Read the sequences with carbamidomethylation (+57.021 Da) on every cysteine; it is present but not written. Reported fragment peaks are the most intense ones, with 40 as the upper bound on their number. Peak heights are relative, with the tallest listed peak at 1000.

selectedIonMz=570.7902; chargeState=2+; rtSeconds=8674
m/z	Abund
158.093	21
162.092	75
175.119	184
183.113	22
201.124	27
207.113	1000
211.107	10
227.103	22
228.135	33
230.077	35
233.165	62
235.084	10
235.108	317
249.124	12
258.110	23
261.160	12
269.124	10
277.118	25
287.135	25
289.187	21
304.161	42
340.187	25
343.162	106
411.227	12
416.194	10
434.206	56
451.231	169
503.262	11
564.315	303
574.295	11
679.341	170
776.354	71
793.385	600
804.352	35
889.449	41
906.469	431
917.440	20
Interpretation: SFINDIFER
Confidence: 0.99
Modified residues: none; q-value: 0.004
What each peak is: 207.113 is a2; 793.385 is y6; 906.469 is y7; 235.108 is b2; 564.315 is y4; 175.119 is y1; 679.341 is y5; 451.231 is y3; 343.162 is internal IND; 776.354 is y6-NH3; 233.165 is internal FI-CO; 434.206 is y3-NH3; 304.161 is y2; 889.449 is y7-NH3; 230.077 is internal ND; 228.135 is internal IN; 277.118 is internal FE; 287.135 is y2-NH3; 158.093 is y1-NH3; 249.124 is internal FE-CO; 261.160 is internal FI

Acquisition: The proteins were cleaved with trypsin. Measured on Q Exactive.